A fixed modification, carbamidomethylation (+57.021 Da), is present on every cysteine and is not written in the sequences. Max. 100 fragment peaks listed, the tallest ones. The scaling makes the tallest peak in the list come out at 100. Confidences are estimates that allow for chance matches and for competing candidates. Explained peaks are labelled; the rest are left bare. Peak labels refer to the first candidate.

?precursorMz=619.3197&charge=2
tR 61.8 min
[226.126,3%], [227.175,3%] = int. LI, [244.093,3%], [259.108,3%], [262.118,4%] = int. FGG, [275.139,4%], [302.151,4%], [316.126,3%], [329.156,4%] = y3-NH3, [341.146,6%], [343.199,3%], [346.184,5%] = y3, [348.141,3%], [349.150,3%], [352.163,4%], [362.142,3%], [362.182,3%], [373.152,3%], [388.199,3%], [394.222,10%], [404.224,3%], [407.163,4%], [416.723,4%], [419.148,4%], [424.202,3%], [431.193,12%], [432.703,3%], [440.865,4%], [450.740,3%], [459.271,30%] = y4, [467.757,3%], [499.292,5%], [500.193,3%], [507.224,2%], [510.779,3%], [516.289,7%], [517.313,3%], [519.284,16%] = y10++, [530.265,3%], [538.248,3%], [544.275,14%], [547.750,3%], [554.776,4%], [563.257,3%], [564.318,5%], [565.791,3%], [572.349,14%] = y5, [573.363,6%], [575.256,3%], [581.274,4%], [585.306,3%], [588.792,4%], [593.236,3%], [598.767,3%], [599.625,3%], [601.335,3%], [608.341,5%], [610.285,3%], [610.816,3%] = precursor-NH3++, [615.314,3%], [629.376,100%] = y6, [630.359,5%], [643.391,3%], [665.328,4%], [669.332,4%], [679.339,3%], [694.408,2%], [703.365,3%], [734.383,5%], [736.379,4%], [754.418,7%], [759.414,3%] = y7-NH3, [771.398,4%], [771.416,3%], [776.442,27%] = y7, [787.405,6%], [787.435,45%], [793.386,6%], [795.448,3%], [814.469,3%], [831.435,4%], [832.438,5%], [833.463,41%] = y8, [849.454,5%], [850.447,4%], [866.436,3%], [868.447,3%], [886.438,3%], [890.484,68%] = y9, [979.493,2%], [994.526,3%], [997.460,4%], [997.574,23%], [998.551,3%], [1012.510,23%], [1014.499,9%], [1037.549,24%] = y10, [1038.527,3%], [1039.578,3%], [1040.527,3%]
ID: AEFGGFGLINGR, 99%
Modified residues: none; Elemental formula: C56H84N16O16; Calculated mass: 1236.6251 Da; Precursor error: -0.2 ppm; Neutral mass: 1236.625 Da

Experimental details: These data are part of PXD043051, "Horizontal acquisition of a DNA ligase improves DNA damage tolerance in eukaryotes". Sample source (organism): Adineta vaga. Experimental condition: material: whole animal soluble protein extract. Proteolysis was carried out with trypsin. Which instrument? timsTOF Pro.